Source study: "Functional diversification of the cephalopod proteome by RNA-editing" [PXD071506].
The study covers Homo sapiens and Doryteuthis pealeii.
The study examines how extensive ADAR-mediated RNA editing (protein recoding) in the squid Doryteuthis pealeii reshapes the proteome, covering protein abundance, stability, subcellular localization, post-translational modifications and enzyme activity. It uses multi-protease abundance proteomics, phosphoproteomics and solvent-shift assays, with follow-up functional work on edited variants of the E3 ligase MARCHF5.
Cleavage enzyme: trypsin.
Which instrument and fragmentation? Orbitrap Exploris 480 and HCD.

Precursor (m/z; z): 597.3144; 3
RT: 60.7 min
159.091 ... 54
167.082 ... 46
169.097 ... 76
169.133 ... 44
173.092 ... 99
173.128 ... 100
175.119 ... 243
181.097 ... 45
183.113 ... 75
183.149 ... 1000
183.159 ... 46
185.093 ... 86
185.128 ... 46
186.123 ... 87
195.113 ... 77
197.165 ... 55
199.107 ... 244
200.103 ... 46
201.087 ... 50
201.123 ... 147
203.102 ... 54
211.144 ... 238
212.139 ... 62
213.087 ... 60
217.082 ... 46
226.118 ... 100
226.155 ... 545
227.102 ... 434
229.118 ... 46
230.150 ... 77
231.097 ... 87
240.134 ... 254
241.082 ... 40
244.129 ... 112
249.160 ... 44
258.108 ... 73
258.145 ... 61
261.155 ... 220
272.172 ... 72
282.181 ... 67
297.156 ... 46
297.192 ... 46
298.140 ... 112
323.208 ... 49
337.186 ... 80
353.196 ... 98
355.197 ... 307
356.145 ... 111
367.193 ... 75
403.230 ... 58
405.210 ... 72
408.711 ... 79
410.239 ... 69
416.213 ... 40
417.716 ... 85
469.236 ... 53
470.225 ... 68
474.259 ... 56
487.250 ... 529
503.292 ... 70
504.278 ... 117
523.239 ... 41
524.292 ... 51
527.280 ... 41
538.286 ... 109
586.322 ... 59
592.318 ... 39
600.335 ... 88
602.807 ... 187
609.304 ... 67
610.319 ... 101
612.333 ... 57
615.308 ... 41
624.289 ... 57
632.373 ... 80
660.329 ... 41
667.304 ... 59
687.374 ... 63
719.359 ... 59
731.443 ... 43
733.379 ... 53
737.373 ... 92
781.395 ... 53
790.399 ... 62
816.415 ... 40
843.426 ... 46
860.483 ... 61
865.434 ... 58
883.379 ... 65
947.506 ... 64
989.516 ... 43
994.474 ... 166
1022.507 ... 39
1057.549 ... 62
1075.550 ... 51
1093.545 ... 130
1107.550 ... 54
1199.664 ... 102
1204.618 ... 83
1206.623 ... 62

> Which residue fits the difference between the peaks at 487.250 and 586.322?
The gap equals 99.072 and corresponds to valine (V), which has a residue mass of 99.068.

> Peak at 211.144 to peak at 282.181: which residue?
Gap: 71.037 | Match: alanine (A) | Residue mass: 71.037

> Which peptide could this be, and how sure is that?
PIAQWHTLQEVPEKN
Confidence: 99%

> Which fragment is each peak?
159.091 [imm(W)] | 183.149 [a2] | 211.144 [b2] | 244.129 [y4 2+] | 261.155 [y2] | 282.181 [b3] | 337.186 [internal PEK-H2O] | 355.197 [internal PEK] | 367.193 [b6 2+] | 408.711 [b7-H2O 2+] | 410.239 [b4] | 417.716 [b7 2+] | 469.236 [y4-H2O] | 470.225 [y4-NH3] | 474.259 [b8 2+] | 487.250 [y4] | 523.239 [internal AQWH] | 538.286 [b9 2+] | 586.322 [y5] | 602.807 [b10 2+] | 733.379 [b6] | 781.395 [y13-H2O 2+] | 790.399 [y13 2+] | 816.415 [b7-H2O] | 843.426 [y7] | 947.506 [b8] | 1057.549 [y9] | 1204.618 [b10]

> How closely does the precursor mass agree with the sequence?
The calculated m/z equals 597.3126; accordingly, the error equals +3.1 ppm.